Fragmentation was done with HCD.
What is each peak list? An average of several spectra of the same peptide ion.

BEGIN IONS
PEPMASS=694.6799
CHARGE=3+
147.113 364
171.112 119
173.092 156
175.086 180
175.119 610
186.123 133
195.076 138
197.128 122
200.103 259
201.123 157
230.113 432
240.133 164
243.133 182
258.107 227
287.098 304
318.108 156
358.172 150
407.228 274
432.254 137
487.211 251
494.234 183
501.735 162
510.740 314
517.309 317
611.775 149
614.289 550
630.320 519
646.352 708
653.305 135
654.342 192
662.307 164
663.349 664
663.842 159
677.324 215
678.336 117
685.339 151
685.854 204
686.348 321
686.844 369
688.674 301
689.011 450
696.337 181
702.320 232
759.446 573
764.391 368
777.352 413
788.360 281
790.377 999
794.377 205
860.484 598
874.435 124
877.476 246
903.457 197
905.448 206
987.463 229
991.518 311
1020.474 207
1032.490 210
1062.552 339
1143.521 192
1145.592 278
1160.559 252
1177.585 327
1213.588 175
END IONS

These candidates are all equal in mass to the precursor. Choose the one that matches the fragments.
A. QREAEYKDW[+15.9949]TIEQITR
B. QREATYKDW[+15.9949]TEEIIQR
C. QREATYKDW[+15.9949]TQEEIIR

(A)
Matches (b and y ions) = 13 for A, 4 for B and 3 for C.

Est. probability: 99%
Interpreted peaks: y5 646.352 | y1 175.119 | y7 860.484 | b5 614.289 | parent-17^3+ 689.011 | EQ-28 internal 230.113 | b6 777.352 | y8 1062.552 | y9 1177.585 | y4 517.309 | b8^2+ 510.740 | parent-18^3+ 688.674 | y9-17 1160.559 | EQ internal 258.107 | b8 1020.474 | b7 905.448 | IE internal 243.133 | b10^2+ 662.307 | b8-18^2+ 501.735 | DW[+15.9949] internal 318.108 | b9^2+ 611.775 | y3-18^2+ 186.123